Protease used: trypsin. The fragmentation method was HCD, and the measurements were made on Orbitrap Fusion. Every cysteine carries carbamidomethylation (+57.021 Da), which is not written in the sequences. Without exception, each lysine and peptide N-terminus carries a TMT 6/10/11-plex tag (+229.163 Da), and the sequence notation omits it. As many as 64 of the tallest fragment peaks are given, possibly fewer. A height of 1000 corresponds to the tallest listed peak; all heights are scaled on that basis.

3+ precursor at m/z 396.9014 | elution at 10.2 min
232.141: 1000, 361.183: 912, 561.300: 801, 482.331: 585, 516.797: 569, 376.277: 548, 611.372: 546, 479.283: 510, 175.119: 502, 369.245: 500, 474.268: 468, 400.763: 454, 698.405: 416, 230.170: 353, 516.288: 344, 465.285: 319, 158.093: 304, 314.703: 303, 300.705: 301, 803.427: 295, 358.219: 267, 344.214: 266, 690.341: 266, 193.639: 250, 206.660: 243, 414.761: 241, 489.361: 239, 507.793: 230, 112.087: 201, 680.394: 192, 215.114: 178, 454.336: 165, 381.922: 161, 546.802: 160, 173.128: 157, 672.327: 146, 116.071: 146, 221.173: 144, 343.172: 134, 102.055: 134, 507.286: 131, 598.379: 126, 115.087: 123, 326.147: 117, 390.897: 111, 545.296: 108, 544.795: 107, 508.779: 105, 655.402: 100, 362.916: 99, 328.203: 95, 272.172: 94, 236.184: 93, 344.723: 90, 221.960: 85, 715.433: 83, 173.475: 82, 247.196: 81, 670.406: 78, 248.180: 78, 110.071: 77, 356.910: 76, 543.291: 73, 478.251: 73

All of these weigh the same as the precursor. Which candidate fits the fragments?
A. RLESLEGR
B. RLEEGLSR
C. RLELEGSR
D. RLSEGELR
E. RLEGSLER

RLESLEGR, option A. The matched b and y ions number 14 for A, 7 for B, 7 for C, 8 for D and 7 for E.

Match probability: 0.99
Fragment ions: 232.14 [y(2)+] | 361.18 [y(3)+] | 561.30 [y(5)+] | 482.33 [b(2)-NH3+] | 611.37 [b(3)-NH3+] | 479.28 [b(6)++] | 175.12 [y(1)+] | 474.27 [y(4)+] | 698.41 [b(4)-NH3+] | 230.17 [cleaved tag] | 158.09 [y(1)-NH3+] | 314.70 [b(3)++] | 803.43 [y(7)+] | 358.22 [b(4)++] | 690.34 [y(6)+] | 193.64 [b(1)++] | 414.76 [b(5)++] | 507.79 [b(7)++] | 112.09 [imm. R-NH3] | 215.11 [y(2)-NH3+] | 672.33 [y(6)-H2O+] | 343.17 [y(3)-H2O+] | 102.06 [imm. E] | 390.90 [p-H2O+++] | 715.43 [b(4)+] | 543.29 [y(5)-H2O+]